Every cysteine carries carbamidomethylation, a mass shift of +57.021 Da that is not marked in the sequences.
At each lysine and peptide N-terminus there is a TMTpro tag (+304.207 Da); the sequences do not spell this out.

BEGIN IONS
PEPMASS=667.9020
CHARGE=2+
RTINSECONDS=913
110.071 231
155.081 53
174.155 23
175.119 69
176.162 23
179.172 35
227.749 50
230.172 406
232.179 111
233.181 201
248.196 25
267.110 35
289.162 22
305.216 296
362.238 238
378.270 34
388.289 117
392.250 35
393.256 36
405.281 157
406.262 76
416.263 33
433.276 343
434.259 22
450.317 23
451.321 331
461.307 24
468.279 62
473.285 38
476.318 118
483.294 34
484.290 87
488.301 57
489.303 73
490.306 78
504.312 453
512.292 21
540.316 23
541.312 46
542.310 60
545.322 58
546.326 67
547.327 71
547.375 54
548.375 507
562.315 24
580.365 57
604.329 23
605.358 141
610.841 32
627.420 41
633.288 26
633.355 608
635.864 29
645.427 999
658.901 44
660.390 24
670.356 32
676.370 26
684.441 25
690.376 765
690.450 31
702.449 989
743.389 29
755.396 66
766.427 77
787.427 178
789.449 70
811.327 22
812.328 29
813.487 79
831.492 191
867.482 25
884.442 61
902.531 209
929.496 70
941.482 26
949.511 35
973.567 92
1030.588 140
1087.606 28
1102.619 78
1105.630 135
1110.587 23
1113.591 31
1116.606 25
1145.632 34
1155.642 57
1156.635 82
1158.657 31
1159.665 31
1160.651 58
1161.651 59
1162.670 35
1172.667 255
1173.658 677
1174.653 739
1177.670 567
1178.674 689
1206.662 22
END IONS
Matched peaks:
- y1 +K, 451.321
- y2 +P, 548.375
- y3 +P, 645.427
- y4 +G, 702.449
- y5 +E, 831.492
- y6 +A, 902.531
- y7 +A, 973.567
- b1 +G, 362.238
- b2 +A, 433.276
- b3 +A, 504.312
- b4 +E, 633.355
- b5 +G, 690.376
- b6 +P, 787.427
- y3-H2O, 627.420
- y4-H2O, 684.441
- y5-H2O, 813.487
- a2, 405.281
- a3, 476.318
- a4, 605.358
- precursor-H2O 2+, 658.901
- int GP, 155.081
- whole tag, 305.216
Candidates:
#1 GAAEGPPK (99%)
Formula: C47[13C]14H101N11[15N]4O17
Calculated monoisotopic mass: 1333.7851 Da
Share of listed intensity explained: 49%
Cleavages seen: 7 of 7
Protein match: Protein PRRC2A (PRRC2A, P48634)
Species: Homo sapiens
Measured neutral mass: 1333.789 Da
Stretches of unproven order: none

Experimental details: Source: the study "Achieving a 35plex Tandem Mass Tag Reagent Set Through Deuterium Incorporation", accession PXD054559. organism=Homo sapiens. Conditions of this sample: material: cells. The protease used was trypsin. Fragmentation used: HCD.